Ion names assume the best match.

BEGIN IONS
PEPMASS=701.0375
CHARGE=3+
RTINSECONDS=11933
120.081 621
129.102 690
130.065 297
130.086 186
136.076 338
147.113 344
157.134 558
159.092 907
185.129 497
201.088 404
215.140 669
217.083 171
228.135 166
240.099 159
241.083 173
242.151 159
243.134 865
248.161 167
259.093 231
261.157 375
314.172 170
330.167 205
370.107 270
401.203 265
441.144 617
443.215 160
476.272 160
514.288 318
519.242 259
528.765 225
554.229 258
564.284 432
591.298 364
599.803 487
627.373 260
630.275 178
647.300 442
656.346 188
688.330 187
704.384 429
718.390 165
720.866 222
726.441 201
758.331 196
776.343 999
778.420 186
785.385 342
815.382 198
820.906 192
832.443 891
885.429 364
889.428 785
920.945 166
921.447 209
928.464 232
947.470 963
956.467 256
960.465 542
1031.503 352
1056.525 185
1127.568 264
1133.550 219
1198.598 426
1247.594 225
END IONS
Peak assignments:
y1: 147.113
y2: 248.161
y4: 476.272
y5: 591.298
y6: 704.384
y8: 832.443
y9: 947.470
y10: 1133.550
y11: 1247.594
y12^2: 688.330
b2: 185.129
b4: 401.203
b5: 514.288
b6: 627.373
b7: 726.441
y1-H2O: 129.102
y1-NH3: 130.086
a2: 157.134
internal GAL: 242.151
internal SEI: 330.167
W immonium: 159.092
Ranked matches:
- LASEILVQNWDGALDDLTK: secure, 99%
Modified residues: none
Molecular formula: C93H149N23O32
Error: +8.0 ppm
Explained intensity: 36%
Backbone bonds with an ion: 14 of 18
Protein's organism: Bombyx mori
Neutral mass: 2100.091 Da
Probable co-eluting peptide: LEAEKDELQAALEEAEAALEQEENK [z=4] - b2 243.134, y2 261.157, b3 314.172, b4 443.215, y4 519.242, y5 647.300, y6 776.343, b7 815.382, y7 889.428, b8 928.464, y8 960.465, y9 1031.503, b9 1056.525, b10 1127.568, b11 1198.598

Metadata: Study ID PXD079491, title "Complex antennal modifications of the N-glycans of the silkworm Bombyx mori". This one is from Bombyx mori. Sample conditions: extract: HILIC glycopeptide enrichment, trypsin in-solution digest. Enzymatic digestion was performed using trypsin. Run on Q Exactive HF, fragmented with HCD.